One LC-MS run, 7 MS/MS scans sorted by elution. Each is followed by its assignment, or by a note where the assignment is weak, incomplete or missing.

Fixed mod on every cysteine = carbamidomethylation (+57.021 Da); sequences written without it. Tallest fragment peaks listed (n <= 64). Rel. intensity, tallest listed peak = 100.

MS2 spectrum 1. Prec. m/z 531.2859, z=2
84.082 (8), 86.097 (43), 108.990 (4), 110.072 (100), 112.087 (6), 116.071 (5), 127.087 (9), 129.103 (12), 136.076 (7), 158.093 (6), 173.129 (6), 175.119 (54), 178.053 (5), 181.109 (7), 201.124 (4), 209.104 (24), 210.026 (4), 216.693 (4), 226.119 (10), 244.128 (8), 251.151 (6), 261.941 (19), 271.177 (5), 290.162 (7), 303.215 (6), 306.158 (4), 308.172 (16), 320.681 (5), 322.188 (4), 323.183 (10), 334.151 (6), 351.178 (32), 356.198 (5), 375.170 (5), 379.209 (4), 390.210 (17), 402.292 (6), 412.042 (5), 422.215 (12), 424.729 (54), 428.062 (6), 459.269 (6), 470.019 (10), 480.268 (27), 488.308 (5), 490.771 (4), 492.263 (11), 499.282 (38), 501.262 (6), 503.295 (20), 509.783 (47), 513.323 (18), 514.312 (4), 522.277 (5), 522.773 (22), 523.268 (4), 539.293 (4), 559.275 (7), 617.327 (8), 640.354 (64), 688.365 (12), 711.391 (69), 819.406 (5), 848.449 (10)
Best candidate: [+43.0058]-GLHAHLSQR
Estimated confidence: 75%
Identified fragments:
84.082 8 none
86.097 43 imm(L/I)
108.990 4 none
110.072 100 imm(H)
112.087 6 imm(R-17)
116.071 5 none
127.087 9 none
129.103 12 none
136.076 7 none
158.093 6 y(1)-17
173.129 6 internal LS-28
175.119 54 y(1)
178.053 5 none
181.109 7 internal HA-28
201.124 4 internal LS
209.104 24 internal HA
210.026 4 none
216.693 4 none
226.119 10 none
244.128 8 none
251.151 6 internal LH
261.941 19 none
271.177 5 none
290.162 7 none
303.215 6 none
306.158 4 none
308.172 16 none
320.681 5 y(5)^2+
322.188 4 internal LHA
323.183 10 a(3)
334.151 6 none
351.178 32 b(3)
356.198 5 y(6)^2+
375.170 5 none
379.209 4 none
390.210 17 y(3)
402.292 6 none
412.042 5 none
422.215 12 b(4)
424.729 54 y(7)^2+
428.062 6 none
459.269 6 none
470.019 10 none
480.268 27 none
488.308 5 none
490.771 4 none
492.263 11 none
499.282 38 none
501.262 6 none
503.295 20 y(4)
509.783 47 none
513.323 18 none
514.312 4 none
522.277 5 prec-18^2+
522.773 22 prec-17^2+
523.268 4 none
539.293 4 none
559.275 7 b(5)
617.327 8 none
640.354 64 y(5)
688.365 12 none
711.391 69 y(6)
819.406 5 none
848.449 10 y(7)

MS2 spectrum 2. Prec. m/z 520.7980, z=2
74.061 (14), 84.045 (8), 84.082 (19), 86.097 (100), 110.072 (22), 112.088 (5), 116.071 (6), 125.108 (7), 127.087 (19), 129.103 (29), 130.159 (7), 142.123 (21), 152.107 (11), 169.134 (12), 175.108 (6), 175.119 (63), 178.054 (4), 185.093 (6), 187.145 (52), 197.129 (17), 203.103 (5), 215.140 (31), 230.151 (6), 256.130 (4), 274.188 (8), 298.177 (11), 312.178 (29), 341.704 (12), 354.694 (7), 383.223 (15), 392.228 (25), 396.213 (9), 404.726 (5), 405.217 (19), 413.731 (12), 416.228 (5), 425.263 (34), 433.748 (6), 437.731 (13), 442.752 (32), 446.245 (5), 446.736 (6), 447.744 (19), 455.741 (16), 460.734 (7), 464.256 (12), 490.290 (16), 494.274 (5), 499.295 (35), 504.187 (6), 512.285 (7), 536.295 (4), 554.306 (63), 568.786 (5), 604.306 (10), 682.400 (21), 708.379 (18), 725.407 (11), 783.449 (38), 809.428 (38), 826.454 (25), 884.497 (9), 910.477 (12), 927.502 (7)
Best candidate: LTTK[+43.0058]ELHR
Estimated confidence: 90%
Identified fragments:
74.061 14 imm(T)
84.045 8 imm(E-18)
84.082 19 none
86.097 100 imm(L/I)
110.072 22 imm(H)
112.088 5 imm(R-17)
116.071 6 none
125.108 7 none
127.087 19 none
129.103 29 none
130.159 7 none
142.123 21 none
152.107 11 none
169.134 12 none
175.108 6 internal TT-28
175.119 63 y(1)
178.054 4 none
185.093 6 internal TT-18
187.145 52 a(2)
197.129 17 b(2)-18
203.103 5 internal TT
215.140 31 b(2)
230.151 6 none
256.130 4 none
274.188 8 none
298.177 11 b(3)-18
312.178 29 y(2)
341.704 12 none
354.694 7 y(5)-17^2+
383.223 15 none
392.228 25 none
396.213 9 none
404.726 5 y(6)-18^2+
405.217 19 y(6)-17^2+
413.731 12 y(6)^2+
416.228 5 none
425.263 34 y(3)
433.748 6 none
437.731 13 none
442.752 32 none
446.245 5 none
446.736 6 none
447.744 19 none
455.741 16 y(7)-17^2+
460.734 7 none
464.256 12 y(7)^2+
490.290 16 none
494.274 5 none
499.295 35 none
504.187 6 none
512.285 7 prec-17^2+
536.295 4 y(4)-18
554.306 63 y(4)
568.786 5 none
604.306 10 none
682.400 21 none
708.379 18 y(5)-17
725.407 11 y(5)
783.449 38 none
809.428 38 y(6)-17
826.454 25 y(6)
884.497 9 none
910.477 12 y(7)-17
927.502 7 y(7)

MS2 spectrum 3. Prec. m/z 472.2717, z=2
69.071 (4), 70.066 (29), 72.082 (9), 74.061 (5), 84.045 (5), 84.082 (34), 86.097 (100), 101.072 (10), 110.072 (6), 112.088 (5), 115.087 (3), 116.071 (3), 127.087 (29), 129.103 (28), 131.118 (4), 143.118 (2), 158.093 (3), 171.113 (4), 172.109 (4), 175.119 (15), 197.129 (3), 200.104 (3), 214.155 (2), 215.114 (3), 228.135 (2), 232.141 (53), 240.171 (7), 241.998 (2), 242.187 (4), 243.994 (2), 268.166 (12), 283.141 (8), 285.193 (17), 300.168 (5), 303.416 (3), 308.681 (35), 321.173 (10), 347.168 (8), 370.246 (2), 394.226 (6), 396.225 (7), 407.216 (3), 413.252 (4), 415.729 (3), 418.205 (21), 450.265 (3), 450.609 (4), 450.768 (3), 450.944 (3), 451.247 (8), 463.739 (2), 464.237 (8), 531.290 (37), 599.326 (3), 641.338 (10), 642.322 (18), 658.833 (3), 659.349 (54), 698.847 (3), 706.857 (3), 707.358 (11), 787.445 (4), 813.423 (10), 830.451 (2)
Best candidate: IK[+43.0058]QLADGR
Estimated confidence: 85%
Identified fragments:
69.071 4 none
70.066 29 none
72.082 9 none
74.061 5 none
84.045 5 imm(Q-17)
84.082 34 none
86.097 100 imm(L/I)
101.072 10 imm(Q)
110.072 6 none
112.088 5 imm(R-17)
115.087 3 none
116.071 3 none
127.087 29 none
129.103 28 none
131.118 4 none
143.118 2 none
158.093 3 y(1)-17
171.113 4 none
172.109 4 none
175.119 15 y(1)
197.129 3 none
200.104 3 none
214.155 2 none
215.114 3 y(2)-17
228.135 2 none
232.141 53 y(2)
240.171 7 none
241.998 2 none
242.187 4 none
243.994 2 none
268.166 12 b(2)-17
283.141 8 none
285.193 17 b(2)
300.168 5 internal K[+43.0058]Q
303.416 3 none
308.681 35 none
321.173 10 y(6)-18^2+
347.168 8 y(3)
370.246 2 none
394.226 6 none
396.225 7 b(3)-17
407.216 3 y(7)-17^2+
413.252 4 b(3)
415.729 3 y(7)^2+
418.205 21 y(4)
450.265 3 none
450.609 4 none
450.768 3 none
450.944 3 none
451.247 8 none
463.739 2 none
464.237 8 none
531.290 37 y(5)
599.326 3 none
641.338 10 y(6)-18
642.322 18 y(6)-17
658.833 3 none
659.349 54 y(6)
698.847 3 none
706.857 3 none
707.358 11 none
787.445 4 none
813.423 10 y(7)-17
830.451 2 y(7)

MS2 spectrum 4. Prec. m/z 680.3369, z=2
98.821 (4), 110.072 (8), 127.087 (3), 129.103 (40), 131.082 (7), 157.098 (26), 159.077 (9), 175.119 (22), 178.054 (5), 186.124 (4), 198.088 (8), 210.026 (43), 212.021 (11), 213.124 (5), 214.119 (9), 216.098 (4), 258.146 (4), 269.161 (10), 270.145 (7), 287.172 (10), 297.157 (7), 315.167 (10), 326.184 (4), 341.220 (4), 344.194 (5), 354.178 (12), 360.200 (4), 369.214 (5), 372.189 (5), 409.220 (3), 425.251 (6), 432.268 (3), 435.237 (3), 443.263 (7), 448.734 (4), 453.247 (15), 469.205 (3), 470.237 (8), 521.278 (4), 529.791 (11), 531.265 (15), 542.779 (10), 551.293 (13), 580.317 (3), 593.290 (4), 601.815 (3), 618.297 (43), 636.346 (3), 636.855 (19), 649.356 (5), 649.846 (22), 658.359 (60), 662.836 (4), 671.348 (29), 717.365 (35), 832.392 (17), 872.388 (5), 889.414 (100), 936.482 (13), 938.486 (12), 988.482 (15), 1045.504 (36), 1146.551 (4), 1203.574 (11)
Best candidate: GVGTGVGDVSGNANR
Estimated confidence: 99%
Identified fragments:
98.821 4 none
110.072 8 none
127.087 3 none
129.103 40 a(2)
131.082 7 internal GT-28
157.098 26 b(2)
159.077 9 internal GT
175.119 22 y(1)
178.054 5 none
186.124 4 a(3)
198.088 8 internal GTG-18
210.026 43 none
212.021 11 none
213.124 5 none
214.119 9 b(3)
216.098 4 internal GTG
258.146 4 internal VGT
269.161 10 none
270.145 7 none
287.172 10 a(4)
297.157 7 b(4)-18
315.167 10 b(4)
326.184 4 none
341.220 4 none
344.194 5 a(5)
354.178 12 b(5)-18
360.200 4 y(3)
369.214 5 none
372.189 5 b(5)
409.220 3 none
425.251 6 none
432.268 3 none
435.237 3 none
443.263 7 none
448.734 4 none
453.247 15 b(6)-18
469.205 3 none
470.237 8 none
521.278 4 none
529.791 11 none
531.265 15 y(5)
542.779 10 none
551.293 13 none
580.317 3 none
593.290 4 y(13)-18^2+
601.815 3 none
618.297 43 y(6)
636.346 3 none
636.855 19 none
649.356 5 none
649.846 22 none
658.359 60 none
662.836 4 none
671.348 29 none
717.365 35 y(7)
832.392 17 y(8)
872.388 5 y(9)-17
889.414 100 y(9)
936.482 13 none
938.486 12 none
988.482 15 y(10)
1045.504 36 y(11)
1146.551 4 y(12)
1203.574 11 y(13)

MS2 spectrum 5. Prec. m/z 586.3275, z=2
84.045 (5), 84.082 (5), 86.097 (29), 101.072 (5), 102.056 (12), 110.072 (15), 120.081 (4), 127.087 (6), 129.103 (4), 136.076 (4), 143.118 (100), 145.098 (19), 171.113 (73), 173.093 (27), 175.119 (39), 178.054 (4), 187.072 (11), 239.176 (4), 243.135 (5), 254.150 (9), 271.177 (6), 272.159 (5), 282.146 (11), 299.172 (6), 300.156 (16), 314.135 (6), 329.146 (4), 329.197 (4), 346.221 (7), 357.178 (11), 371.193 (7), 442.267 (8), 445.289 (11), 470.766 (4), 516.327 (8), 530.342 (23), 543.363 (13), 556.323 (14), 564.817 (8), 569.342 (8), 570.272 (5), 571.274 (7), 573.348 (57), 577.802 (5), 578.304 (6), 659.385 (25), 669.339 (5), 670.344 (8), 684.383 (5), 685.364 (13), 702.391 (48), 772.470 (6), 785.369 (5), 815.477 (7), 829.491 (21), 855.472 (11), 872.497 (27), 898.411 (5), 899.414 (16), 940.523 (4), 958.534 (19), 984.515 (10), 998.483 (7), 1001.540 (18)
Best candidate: AVEGLEGAVK[+43.0058]R
Estimated confidence: 90%
Identified fragments:
84.045 5 imm(E-18)
84.082 5 none
86.097 29 imm(L/I)
101.072 5 none
102.056 12 imm(E)
110.072 15 none
120.081 4 none
127.087 6 none
129.103 4 none
136.076 4 none
143.118 100 a(2)
145.098 19 none
171.113 73 b(2)
173.093 27 none
175.119 39 y(1)
178.054 4 none
187.072 11 internal EG
239.176 4 none
243.135 5 internal LE
254.150 9 none
271.177 6 internal VK[+43.0058]
272.159 5 a(3)
282.146 11 b(3)-18
299.172 6 none
300.156 16 b(3)
314.135 6 none
329.146 4 none
329.197 4 y(2)-17
346.221 7 y(2)
357.178 11 b(4)
371.193 7 internal LEGA
442.267 8 none
445.289 11 y(3)
470.766 4 none
516.327 8 y(4)
530.342 23 none
543.363 13 none
556.323 14 y(5)-17
564.817 8 none
569.342 8 none
570.272 5 none
571.274 7 none
573.348 57 y(5)
577.802 5 none
578.304 6 none
659.385 25 none
669.339 5 none
670.344 8 none
684.383 5 y(6)-18
685.364 13 y(6)-17
702.391 48 y(6)
772.470 6 none
785.369 5 none
815.477 7 y(7)
829.491 21 none
855.472 11 y(8)-17
872.497 27 y(8)
898.411 5 none
899.414 16 none
940.523 4 none
958.534 19 none
984.515 10 y(9)-17
998.483 7 none
1001.540 18 y(9)

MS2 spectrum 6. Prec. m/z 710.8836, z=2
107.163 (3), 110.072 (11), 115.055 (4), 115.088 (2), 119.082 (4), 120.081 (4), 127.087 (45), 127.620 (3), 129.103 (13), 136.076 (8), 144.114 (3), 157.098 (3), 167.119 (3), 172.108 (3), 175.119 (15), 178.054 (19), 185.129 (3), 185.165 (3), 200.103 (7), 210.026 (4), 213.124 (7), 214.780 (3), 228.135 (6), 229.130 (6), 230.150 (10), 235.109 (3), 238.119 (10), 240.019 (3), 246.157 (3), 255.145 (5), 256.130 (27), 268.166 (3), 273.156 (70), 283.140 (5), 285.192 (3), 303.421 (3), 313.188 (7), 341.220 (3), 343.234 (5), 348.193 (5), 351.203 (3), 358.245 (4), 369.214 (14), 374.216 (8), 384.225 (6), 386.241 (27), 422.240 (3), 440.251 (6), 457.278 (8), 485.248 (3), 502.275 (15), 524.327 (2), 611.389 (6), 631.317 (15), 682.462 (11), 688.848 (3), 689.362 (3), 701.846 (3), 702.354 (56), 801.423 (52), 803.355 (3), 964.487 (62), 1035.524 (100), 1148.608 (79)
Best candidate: TK[+43.0058]IAYVAEQGAAR
Estimated confidence: 85%
Identified fragments:
107.163 3 none
110.072 11 none
115.055 4 none
115.088 2 none
119.082 4 none
120.081 4 none
127.087 45 none
127.620 3 none
129.103 13 none
136.076 8 imm(Y)
144.114 3 none
157.098 3 none
167.119 3 none
172.108 3 none
175.119 15 y(1)
178.054 19 none
185.129 3 internal IA
185.165 3 none
200.103 7 internal GAA
210.026 4 none
213.124 7 none
214.780 3 none
228.135 6 none
229.130 6 y(2)-17
230.150 10 none
235.109 3 internal AY
238.119 10 none
240.019 3 none
246.157 3 y(2)
255.145 5 b(2)-18
256.130 27 b(2)-17
268.166 3 none
273.156 70 b(2)
283.140 5 none
285.192 3 internal K[+43.0058]I
303.421 3 none
313.188 7 none
341.220 3 none
343.234 5 none
348.193 5 internal IAY
351.203 3 b(6)-18^2+
358.245 4 a(3)
369.214 14 b(3)-17
374.216 8 y(4)
384.225 6 none
386.241 27 b(3)
422.240 3 none
440.251 6 b(4)-17
457.278 8 b(4)
485.248 3 y(5)-17
502.275 15 y(5)
524.327 2 none
611.389 6 none
631.317 15 y(6)
682.462 11 none
688.848 3 none
689.362 3 none
701.846 3 none
702.354 56 y(7)
801.423 52 y(8)
803.355 3 none
964.487 62 y(9)
1035.524 100 y(10)
1148.608 79 y(11)

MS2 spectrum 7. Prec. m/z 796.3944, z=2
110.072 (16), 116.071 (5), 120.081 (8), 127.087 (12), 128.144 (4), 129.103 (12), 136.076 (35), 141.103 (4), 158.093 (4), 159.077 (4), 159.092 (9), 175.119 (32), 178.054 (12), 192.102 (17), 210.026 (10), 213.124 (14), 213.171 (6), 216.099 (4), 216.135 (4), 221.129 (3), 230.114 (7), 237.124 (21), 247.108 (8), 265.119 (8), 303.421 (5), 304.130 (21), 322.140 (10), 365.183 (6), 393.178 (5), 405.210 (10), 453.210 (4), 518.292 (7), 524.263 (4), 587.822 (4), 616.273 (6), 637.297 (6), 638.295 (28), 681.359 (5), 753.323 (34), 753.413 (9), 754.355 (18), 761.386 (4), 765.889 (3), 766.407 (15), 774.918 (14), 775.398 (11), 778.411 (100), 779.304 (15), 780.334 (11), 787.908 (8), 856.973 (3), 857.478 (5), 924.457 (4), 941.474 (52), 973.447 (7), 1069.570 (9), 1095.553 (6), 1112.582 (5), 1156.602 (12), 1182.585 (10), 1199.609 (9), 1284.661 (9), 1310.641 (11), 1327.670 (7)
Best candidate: YTGASK[+43.0058]YPYLTER
Estimated confidence: 90%
Identified fragments:
110.072 16 none
116.071 5 none
120.081 8 none
127.087 12 none
128.144 4 none
129.103 12 none
136.076 35 imm(Y)
141.103 4 none
158.093 4 y(1)-17
159.077 4 internal TG
159.092 9 none
175.119 32 y(1)
178.054 12 none
192.102 17 none
210.026 10 none
213.124 14 none
213.171 6 none
216.099 4 internal GAS
216.135 4 none
221.129 3 none
230.114 7 internal TGA
237.124 21 a(2)
247.108 8 b(2)-18
265.119 8 b(2)
303.421 5 none
304.130 21 b(3)-18
322.140 10 b(3)
365.183 6 a(4)
393.178 5 b(4)
405.210 10 y(3)
453.210 4 none
518.292 7 y(4)
524.263 4 none
587.822 4 none
616.273 6 none
637.297 6 none
638.295 28 none
681.359 5 y(5)
753.323 34 none
753.413 9 none
754.355 18 none
761.386 4 y(6)-17
765.889 3 none
766.407 15 none
774.918 14 none
775.398 11 none
778.411 100 y(6)
779.304 15 none
780.334 11 none
787.908 8 none
856.973 3 none
857.478 5 none
924.457 4 none
941.474 52 y(7)
973.447 7 none
1069.570 9 none
1095.553 6 y(8)-17
1112.582 5 y(8)
1156.602 12 none
1182.585 10 y(9)-17
1199.609 9 y(9)
1284.661 9 none
1310.641 11 y(11)-17
1327.670 7 y(11)

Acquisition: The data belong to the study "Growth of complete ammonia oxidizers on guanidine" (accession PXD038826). The analysed material came from Candidatus Nitrospira inopinata. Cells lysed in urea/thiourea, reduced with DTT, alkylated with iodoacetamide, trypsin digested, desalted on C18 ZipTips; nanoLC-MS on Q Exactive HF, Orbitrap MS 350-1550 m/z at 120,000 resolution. Digest: trypsin. Instrument used: Q Exactive HF. Fragmentation used: HCD.